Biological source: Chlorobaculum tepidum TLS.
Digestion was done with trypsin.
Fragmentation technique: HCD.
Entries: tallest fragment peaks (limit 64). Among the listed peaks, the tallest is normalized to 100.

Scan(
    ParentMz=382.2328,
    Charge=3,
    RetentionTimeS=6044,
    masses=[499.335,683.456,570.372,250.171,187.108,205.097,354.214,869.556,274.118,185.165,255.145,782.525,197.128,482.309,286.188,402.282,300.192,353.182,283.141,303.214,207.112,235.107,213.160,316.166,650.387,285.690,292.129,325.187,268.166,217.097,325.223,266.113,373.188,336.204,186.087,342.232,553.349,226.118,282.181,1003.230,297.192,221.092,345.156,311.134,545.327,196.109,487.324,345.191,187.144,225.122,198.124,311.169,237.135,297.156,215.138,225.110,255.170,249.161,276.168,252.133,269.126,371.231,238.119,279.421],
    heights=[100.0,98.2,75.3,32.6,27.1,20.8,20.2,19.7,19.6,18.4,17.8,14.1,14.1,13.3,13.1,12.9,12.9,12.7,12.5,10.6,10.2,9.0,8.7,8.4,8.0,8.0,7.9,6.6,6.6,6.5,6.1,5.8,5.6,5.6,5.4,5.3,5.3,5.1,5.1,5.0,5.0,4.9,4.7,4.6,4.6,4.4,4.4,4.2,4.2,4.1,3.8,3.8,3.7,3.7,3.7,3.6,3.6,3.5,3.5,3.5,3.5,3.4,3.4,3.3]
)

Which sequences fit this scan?
AGFSVLAPVKR (confidence 0.99)

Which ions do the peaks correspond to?
internal VL-CO 185.17
internal SV 187.11
internal PV 197.13
internal GF 205.10
internal FS-CO 207.11
internal VL 213.16
internal FS-H2O 217.10
internal FS 235.11
y4++ 250.17
internal APV 268.17
internal GFS-H2O 274.12
internal LAP 282.18
y5++ 285.69
y2-NH3 286.19
internal GFS 292.13
internal SVL 300.19
y2 303.21
internal PVK 325.22
y6++ 342.23
b4-H2O 345.16
internal SVLA 371.23
y3 402.28
y4-NH3 482.31
y4 499.34
y5-NH3 553.35
y5 570.37
y6 683.46
y7 782.53
y8 869.56

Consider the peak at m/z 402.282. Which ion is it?
m/z: 402.282 | Ion: y3 | Description: the last 3 residues (VKR), charge 1+

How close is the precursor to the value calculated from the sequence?
Theory gives m/z 382.2328; the error is then +0.1 ppm.